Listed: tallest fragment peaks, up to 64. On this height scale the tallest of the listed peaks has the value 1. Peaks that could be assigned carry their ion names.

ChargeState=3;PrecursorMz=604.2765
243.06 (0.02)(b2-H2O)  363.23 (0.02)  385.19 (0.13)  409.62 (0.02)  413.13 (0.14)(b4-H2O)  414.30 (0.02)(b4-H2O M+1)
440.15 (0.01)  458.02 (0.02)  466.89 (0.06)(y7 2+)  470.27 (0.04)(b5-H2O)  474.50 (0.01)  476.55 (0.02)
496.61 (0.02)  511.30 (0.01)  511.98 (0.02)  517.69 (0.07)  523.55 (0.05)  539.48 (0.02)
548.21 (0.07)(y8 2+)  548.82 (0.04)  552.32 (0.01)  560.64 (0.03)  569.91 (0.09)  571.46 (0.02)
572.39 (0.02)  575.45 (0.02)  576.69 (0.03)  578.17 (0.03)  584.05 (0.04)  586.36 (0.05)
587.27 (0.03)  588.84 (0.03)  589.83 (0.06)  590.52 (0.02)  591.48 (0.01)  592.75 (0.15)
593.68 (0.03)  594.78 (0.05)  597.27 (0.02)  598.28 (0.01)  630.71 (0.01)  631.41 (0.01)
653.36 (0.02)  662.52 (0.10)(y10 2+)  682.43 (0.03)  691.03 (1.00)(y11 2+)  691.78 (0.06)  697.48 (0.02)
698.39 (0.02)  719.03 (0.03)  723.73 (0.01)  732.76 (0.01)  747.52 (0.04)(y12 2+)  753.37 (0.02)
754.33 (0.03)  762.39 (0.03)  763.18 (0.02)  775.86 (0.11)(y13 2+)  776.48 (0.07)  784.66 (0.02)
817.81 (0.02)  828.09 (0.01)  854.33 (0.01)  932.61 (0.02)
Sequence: EMGLGEVYDWHEFAK
Certainty: very strong, 99%
PTMs: none; Formula: C83H115N19O25S; Share of listed intensity explained: 48%; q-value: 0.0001; Order taken from the database: E1-M2, E6-V7, D9-K15

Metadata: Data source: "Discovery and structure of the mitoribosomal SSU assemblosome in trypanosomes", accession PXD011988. Source organism: Trypanosoma brucei brucei TREU927. Experimental condition: strain: TREU927; material: affinity-purified mitoribosomal small subunit assembly intermediate. Enzyme: trypsin. Spectrometer: LTQ Orbitrap Elite. The fragment scans are low resolution (about ±0.5 m/z).